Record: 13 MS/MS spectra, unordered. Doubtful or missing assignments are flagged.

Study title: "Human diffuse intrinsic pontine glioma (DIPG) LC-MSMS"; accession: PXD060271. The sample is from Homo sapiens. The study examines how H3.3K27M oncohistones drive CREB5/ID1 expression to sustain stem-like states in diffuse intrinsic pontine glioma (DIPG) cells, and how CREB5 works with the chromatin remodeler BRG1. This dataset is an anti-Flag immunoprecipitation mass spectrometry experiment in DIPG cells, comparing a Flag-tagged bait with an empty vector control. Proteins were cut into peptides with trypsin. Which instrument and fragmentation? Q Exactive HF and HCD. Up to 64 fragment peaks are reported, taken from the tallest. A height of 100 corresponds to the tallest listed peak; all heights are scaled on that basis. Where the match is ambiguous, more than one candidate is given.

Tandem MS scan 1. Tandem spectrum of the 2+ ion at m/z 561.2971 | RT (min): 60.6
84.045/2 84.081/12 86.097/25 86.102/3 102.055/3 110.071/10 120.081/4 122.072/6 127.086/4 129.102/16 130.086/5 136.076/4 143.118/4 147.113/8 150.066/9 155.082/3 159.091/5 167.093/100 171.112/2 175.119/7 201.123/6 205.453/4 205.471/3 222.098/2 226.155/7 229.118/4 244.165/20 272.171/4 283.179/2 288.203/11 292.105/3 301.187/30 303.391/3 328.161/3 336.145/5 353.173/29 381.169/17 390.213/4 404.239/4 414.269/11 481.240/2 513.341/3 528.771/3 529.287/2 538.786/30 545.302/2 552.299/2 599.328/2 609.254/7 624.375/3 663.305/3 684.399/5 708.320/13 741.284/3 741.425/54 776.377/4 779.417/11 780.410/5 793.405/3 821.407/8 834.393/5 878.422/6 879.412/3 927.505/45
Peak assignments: 147.113: y1; 244.165: y2; 301.187: y3; 414.269: y4; 513.341: y5; 684.399: y7; 741.425: y8; 927.505: y9; 381.169: b2; 609.254: b5; 708.320: b6; 821.407: b7; 878.422: b8; 129.102: y1-H2O; 130.086: y1-NH3; 226.155: y2-H2O; 283.179: y3-H2O; 167.093: a1; 353.173: a2; 793.405: a7; 127.086: internal GP-CO; 143.118: internal LG-CO; 155.082: internal GP; 171.112: internal LG; 328.161: internal GGNV; 84.081: imm(K-NH3); 86.097: imm(L/I); 110.071: imm(H); 159.091: imm(W)
Peptide: H[Carbamidomethyl]WGGNVLGPK (confidence 0.60); [Carbamidomethyl]-HWGGNVLGPK (confidence 0.30)
Protein's organism: Homo sapiens; Neutral mass: 1120.580 Da

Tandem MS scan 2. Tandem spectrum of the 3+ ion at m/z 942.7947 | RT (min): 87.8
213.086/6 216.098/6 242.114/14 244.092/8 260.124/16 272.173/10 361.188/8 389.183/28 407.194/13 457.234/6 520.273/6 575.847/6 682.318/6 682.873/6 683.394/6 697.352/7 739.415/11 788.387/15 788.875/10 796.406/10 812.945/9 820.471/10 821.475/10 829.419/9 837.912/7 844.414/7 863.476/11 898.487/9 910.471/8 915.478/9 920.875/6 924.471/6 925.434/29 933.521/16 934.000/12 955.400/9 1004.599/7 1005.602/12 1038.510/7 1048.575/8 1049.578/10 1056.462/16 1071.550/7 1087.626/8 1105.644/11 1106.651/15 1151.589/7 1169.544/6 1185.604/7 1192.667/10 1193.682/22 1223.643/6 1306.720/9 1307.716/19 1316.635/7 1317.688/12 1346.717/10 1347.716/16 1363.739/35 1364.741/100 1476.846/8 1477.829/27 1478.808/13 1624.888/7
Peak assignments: 682.318: y6; 955.400: y8; 1056.462: y9; 1169.544: y10; 1316.635: y11; 829.419: b7; 1071.550: b9; 1185.604: b10
Peptide: KLSEEEILENPDLFLTSE[Carbamidomethyl]ATDYGR (confidence 0.40)
Neutral mass: 2825.362 Da

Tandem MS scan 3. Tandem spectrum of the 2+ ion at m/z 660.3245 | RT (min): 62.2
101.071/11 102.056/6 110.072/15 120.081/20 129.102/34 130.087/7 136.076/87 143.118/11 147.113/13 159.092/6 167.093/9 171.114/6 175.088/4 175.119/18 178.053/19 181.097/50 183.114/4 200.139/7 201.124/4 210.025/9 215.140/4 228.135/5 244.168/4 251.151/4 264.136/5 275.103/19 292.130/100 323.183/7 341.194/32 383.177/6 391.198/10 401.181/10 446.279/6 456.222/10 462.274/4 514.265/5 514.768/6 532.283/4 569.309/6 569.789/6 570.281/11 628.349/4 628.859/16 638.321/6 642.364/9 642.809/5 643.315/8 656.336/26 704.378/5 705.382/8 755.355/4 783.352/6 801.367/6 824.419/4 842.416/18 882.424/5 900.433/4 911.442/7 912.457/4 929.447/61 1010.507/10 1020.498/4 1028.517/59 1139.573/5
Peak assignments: 147.113: y1; 341.194: y2; 456.222: y3; 569.309: y4; 656.336: y5; 842.416: y6; 929.447: y7; 1028.517: y8; 292.130: b2; 391.198: b3; 129.102: y1-H2O; 130.087: y1-NH3; 323.183: y2-H2O; 638.321: y5-H2O; 911.442: y7-H2O; 1010.507: y8-H2O; 569.789: y9-H2O 2+; 570.281: y9-NH3 2+; 275.103: b2-NH3; 264.136: a2; 183.114: internal SL-H2O; 200.139: internal QV-CO; 201.124: internal SL; 228.135: internal QV; 101.071: imm(Q); 110.072: imm(H); 136.076: imm(Y); 159.092: imm(W)
Peptide: YQVSWSLDH[Carbamidomethyl]K (confidence 0.75)
Neutral mass: 1318.634 Da

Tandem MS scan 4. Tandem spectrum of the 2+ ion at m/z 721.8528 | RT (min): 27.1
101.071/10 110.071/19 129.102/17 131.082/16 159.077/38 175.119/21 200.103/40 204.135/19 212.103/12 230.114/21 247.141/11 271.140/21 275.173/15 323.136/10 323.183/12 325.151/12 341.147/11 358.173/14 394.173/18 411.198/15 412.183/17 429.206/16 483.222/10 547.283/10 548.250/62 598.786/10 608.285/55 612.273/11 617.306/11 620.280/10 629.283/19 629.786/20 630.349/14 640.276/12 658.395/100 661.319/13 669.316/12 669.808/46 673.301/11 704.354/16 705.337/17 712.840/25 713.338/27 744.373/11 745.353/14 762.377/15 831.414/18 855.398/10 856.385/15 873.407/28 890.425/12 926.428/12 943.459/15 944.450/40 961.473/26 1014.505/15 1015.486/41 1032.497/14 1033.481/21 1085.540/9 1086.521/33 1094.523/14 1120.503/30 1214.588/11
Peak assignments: no assignments
Peptide: unknown
Neutral mass: 1441.691 Da

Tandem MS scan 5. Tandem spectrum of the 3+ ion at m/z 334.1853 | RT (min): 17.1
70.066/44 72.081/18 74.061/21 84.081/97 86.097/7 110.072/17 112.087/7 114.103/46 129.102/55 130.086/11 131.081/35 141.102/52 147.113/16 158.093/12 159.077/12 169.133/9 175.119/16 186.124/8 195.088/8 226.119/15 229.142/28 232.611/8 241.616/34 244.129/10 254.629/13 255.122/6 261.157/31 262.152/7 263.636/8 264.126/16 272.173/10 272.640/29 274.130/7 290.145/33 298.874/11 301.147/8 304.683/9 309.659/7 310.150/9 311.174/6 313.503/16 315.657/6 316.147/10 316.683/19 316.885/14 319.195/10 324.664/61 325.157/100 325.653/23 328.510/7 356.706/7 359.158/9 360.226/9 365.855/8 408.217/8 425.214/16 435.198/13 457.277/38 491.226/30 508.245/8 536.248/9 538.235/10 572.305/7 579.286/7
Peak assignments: 147.113: y1; 74.061: y1 2+; 261.157: y2; 131.081: y2 2+; 360.226: y3; 457.277: y4; 229.142: y4 2+; 572.305: y5; 408.217: y7 2+; 186.124: b1; 272.640: b4 2+; 129.102: y1-H2O; 130.086: y1-NH3; 244.129: y2-NH3; 263.636: b4-H2O 2+; 264.126: b4-NH3 2+; 328.510: precursor-NH3 3+; 311.174: internal PVN; 359.158: internal DKD; 70.066: imm(P); 72.081: imm(V); 84.081: imm(K-NH3)
Peptide: [Carbamidomethyl]-KDKDPVNK (confidence 0.50); K[Carbamidomethyl]DKDPVNK (confidence 0.20)
Neutral mass: 999.534 Da

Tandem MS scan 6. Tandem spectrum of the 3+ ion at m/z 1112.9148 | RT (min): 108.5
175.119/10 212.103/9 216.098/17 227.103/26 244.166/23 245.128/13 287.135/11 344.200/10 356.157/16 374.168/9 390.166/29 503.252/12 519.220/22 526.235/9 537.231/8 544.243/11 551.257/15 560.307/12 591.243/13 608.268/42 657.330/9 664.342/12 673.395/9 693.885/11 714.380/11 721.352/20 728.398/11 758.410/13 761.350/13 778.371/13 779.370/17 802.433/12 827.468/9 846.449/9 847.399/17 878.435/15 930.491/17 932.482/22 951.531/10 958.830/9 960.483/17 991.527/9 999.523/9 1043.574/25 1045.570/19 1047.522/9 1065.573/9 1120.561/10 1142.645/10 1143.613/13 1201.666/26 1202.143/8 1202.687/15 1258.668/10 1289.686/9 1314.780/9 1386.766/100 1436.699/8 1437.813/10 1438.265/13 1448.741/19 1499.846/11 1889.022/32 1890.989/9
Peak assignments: 244.166: y2; 560.307: y5; 673.395: y6; 802.433: y7; 930.491: y8; 1043.574: y9; 1142.645: y10; 1386.766: y12; 693.885: y12 2+; 1499.846: y13; 1889.022: y16; 216.098: b2; 287.135: b3; 374.168: b4; 537.231: b5; 608.268: b6; 721.352: b7; 778.371: b8; 1448.741: b15; 356.157: b4-H2O; 519.220: b5-H2O; 847.399: b9-H2O; 960.483: b10-H2O; 227.103: internal PE; 245.128: internal PF; 344.200: internal PFV; 390.166: internal PEY; 503.252: internal LPEY; 714.380: internal PFVLQE
Peptide: [Carbamidomethyl]-SAASYALGSISVGNLPEYLPFVLQEITSQPK (confidence 0.75)
Neutral mass: 3335.723 Da

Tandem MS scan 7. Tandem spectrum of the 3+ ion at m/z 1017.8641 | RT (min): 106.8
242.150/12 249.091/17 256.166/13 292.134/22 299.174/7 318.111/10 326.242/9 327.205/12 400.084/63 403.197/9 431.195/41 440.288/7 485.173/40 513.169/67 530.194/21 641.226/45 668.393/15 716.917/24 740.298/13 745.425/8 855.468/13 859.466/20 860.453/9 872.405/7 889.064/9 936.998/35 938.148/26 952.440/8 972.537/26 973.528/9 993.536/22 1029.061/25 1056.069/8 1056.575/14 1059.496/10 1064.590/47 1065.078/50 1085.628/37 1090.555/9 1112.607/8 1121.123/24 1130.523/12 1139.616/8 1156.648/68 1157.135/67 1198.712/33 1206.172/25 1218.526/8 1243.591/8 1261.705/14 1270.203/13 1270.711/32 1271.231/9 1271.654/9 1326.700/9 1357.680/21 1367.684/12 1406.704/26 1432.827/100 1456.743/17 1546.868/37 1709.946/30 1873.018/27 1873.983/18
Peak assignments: 745.425: y6; 859.466: y7; 972.537: y8; 1085.628: y9; 1198.712: y10; 668.393: y11 2+; 1432.827: y12; 716.917: y12 2+; 1546.868: y13; 1709.946: y14; 855.468: y14 2+; 1873.018: y15; 936.998: y15 2+; 993.536: y16 2+; 1029.061: y17 2+; 1064.590: y18 2+; 1121.123: y19 2+; 1156.648: y20 2+; 1206.172: y21 2+; 1270.203: y22 2+; 249.091: b2; 400.084: b3; 513.169: b4; 641.226: b5; 740.298: b6; 1056.069: y18-NH3 2+; 1112.607: y19-NH3 2+; 1261.705: y22-NH3 2+; 485.173: a4; 242.150: internal LQ; 256.166: internal AIA; 299.174: internal QVA; 327.205: internal AIAA; 1056.575: y18-NH3 2+ 13C; 1270.711: y22 2+ 13C
Peptide: TM[Oxidation]C[Trioxidation]LQVAIAALYYNPHLLLNTLENLR (confidence 0.90)
Modified residues: oxidation on M2 and trioxidation on C3; Calculated mass: 3050.5569 Da; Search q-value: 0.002; Protein's organism: Homo sapiens; Neutral mass: 3050.570 Da; Order not fixed by the main ion series: T1-M2, T21-R26

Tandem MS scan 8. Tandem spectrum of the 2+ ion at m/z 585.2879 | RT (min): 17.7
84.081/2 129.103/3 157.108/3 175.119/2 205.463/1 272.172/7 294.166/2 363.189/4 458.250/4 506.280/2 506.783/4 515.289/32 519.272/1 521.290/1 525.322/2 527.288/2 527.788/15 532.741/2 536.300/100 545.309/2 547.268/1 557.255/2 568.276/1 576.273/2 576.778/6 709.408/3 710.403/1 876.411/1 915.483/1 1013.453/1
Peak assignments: 175.119: y1; 272.172: y2; 525.322: y4; 709.408: y6; 876.411: y7; 1013.453: y8; 294.166: b2; 157.108: y1-H2O; 915.483: y8-H3PO4; 458.250: y8-H3PO4 2+; 363.189: b3-H3PO4; 547.268: b5-H3PO4; 536.300: precursor-H3PO4 2+; 576.273: precursor-H2O 2+; 576.778: precursor-NH3 2+
Peptide: RHS[Phospho]PSPRPR (confidence 0.95); RHSPS[Phospho]PRPR (confidence 0.05)
Modified residues: phosphorylation on S3; Calculated mass: 1168.5615 Da; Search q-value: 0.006; Protein's organism: Homo sapiens; Neutral mass: 1168.561 Da; Order not fixed by the main ion series: P4-S5, P6-R7

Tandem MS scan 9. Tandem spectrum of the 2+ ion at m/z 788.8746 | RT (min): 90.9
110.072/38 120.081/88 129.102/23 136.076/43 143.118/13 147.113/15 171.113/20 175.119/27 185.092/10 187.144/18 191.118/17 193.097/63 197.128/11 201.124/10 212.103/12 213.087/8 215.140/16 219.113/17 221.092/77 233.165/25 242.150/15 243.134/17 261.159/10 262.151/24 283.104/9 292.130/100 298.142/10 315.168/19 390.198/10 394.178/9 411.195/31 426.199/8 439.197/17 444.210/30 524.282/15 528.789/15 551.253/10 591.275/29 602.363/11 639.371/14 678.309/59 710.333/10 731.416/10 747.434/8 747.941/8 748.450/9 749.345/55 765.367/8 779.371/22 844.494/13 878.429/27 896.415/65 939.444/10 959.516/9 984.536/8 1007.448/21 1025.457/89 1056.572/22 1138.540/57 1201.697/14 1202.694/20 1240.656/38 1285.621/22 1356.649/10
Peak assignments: 147.113: y1; 315.168: y3; 444.210: y4; 591.275: y5; 678.309: y6; 749.345: y7; 896.415: y8; 1025.457: y9; 1138.540: y10; 1285.621: y11; 1356.649: y12; 221.092: b2; 292.130: b3; 439.197: b4; 129.102: y1-H2O; 201.124: y2-NH3; 298.142: y3-NH3; 426.199: y4-H2O; 1007.448: y9-H2O; 193.097: a2; 191.118: internal AF-CO; 215.140: internal IE-CO; 219.113: internal AF; 233.165: internal FI-CO; 243.134: internal IE; 261.159: internal FI; 120.081: imm(F); 136.076: imm(Y)
Peptide: GYAFIEFASFED[Dehydrated]AK (confidence 0.90)
Modified residues: dehydration on D12; Calculated mass: 1575.7246 Da; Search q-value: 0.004; Protein's organism: Homo sapiens; Neutral mass: 1575.735 Da; Order not fixed by the main ion series: G1-Y2, D12-A13

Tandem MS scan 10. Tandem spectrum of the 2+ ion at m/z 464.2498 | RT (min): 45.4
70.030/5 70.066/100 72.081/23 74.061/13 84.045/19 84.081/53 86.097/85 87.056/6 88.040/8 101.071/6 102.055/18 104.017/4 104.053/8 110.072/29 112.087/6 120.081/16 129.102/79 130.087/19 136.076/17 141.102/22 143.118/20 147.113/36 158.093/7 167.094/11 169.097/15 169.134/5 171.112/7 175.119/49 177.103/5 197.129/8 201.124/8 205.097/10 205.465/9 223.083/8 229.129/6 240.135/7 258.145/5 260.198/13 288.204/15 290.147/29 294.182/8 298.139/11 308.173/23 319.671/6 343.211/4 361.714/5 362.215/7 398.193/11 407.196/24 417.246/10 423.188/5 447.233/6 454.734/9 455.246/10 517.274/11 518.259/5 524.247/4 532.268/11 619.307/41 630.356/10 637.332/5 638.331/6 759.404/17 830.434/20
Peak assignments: 175.119: y1; 517.274: y4; 630.356: y5; 759.404: y6; 830.434: y7; 169.097: b2; 298.139: b3; 158.093: y1-NH3; 141.102: a2; 455.246: precursor-H2O 2+; 70.066: imm(P); 72.081: imm(V); 84.045: imm(E-H2O); 86.097: imm(L/I); 87.056: imm(N); 102.055: imm(E); 112.087: imm(R-NH3)
Peptide: PAEINVER (confidence 0.90); PAEDLNIR (confidence 0.05)
Modified residues: none; Calculated mass: 926.4821 Da; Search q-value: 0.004; Protein's organism: Homo sapiens; Neutral mass: 926.485 Da; Order not fixed by the main ion series: N5-E7

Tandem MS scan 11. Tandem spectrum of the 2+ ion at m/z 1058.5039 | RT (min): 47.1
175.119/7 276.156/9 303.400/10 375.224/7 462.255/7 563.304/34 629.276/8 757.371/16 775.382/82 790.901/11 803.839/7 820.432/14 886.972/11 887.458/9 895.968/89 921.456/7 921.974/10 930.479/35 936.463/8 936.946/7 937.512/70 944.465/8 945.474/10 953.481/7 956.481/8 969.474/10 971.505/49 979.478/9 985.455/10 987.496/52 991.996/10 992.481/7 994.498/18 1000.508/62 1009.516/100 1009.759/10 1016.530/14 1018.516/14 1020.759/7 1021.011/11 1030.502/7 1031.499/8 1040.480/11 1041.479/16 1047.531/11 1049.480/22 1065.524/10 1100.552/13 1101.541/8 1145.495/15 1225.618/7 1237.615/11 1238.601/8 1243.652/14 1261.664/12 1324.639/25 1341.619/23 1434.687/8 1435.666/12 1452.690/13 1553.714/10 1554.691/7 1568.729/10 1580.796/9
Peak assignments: 276.156: y2; 375.224: y3; 462.255: y4; 563.304: y5; 775.382: y7; 971.505: y9; 1100.552: y10; 1237.615: y11; 1324.639: y12; 1452.690: y13; 1580.796: y14; 790.901: y14 2+; 895.968: y16 2+; 979.478: y17 2+; 1145.495: b10; 1341.619: b12; 1553.714: b14; 985.455: b18 2+; 757.371: y7-H2O; 1434.687: y13-H2O; 1435.666: y13-NH3; 886.972: y16-H2O 2+; 887.458: y16-NH3 2+; 930.479: y17-H3PO4 2+; 1047.531: b10-H3PO4; 1243.652: b12-H3PO4; 936.463: b18-H3PO4 2+; 1009.516: precursor-H3PO4 2+; 629.276: internal PDTSVE
Peptide: ASS[Phospho]PIKQSHEPVPDTSVEK (confidence 0.98)
Modified residues: phosphorylation on S3; Calculated mass: 2114.9885 Da; Protein's organism: Homo sapiens; Neutral mass: 2114.993 Da; Order not fixed by the main ion series: A1-S2, P4-I5, P11-V12, P13-D14

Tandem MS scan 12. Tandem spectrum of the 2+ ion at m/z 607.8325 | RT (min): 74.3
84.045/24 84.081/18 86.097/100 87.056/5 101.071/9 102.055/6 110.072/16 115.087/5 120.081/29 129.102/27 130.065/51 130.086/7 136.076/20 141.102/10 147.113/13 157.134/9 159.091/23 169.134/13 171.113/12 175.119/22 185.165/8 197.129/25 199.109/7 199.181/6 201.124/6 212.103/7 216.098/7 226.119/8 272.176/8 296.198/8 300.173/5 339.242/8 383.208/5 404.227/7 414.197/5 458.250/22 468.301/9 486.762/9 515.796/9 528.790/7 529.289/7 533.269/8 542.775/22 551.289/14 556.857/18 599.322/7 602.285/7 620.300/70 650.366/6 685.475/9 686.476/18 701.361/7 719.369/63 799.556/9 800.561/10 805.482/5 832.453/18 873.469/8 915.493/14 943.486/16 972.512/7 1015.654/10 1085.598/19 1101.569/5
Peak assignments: 175.119: y1; 404.227: y3; 533.269: y4; 620.300: y5; 719.369: y6; 832.453: y7; 915.493: y8; 458.250: y8 2+; 1101.569: y9; 551.289: y9 2+; 300.173: b2; 383.208: b3; 602.285: y5-H2O; 701.361: y6-H2O; 542.775: y9-NH3 2+; 272.176: a2; 599.322: precursor-NH3 2+; 169.134: internal T[Dehydrated]L-CO; 197.129: internal T[Dehydrated]L; 296.198: internal T[Dehydrated]LV; 84.045: imm(E-H2O); 86.097: imm(L/I); 101.071: imm(Q); 102.055: imm(E); 159.091: imm(W)
Peptide: LWT[Dehydrated]LVSEQTR (confidence 0.90)
Modified residues: dehydration on T3; Calculated mass: 1213.6455 Da; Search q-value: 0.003; Protein's organism: Homo sapiens; Neutral mass: 1213.650 Da; Order not fixed by the main ion series: Q8-T9

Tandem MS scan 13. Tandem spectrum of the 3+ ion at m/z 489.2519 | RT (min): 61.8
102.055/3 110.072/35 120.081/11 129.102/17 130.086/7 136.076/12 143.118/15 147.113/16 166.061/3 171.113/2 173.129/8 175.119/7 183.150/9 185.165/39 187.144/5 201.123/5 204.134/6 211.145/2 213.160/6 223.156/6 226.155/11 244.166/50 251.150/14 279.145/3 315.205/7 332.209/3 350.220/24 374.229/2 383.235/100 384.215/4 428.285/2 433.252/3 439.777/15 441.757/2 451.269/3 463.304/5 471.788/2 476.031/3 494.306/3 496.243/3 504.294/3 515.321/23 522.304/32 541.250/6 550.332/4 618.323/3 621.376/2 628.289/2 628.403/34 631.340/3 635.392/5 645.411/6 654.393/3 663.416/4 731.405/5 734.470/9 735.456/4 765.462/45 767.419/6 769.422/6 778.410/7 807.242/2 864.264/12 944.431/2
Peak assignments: 147.113: y1; 204.134: y2; 496.243: y4; 944.431: y8; 541.250: y9 2+; 171.113: b1; 522.304: b4; 129.102: y1-H2O; 130.086: y1-NH3; 504.294: b4-H2O; 143.118: a1; 244.166: a2; 494.306: a4; 102.055: imm(E); 110.072: imm(H); 136.076: imm(Y)
Peptide: [Carbamidomethyl]-LTIHGDLYYEGK (confidence 0.60)
Neutral mass: 1464.734 Da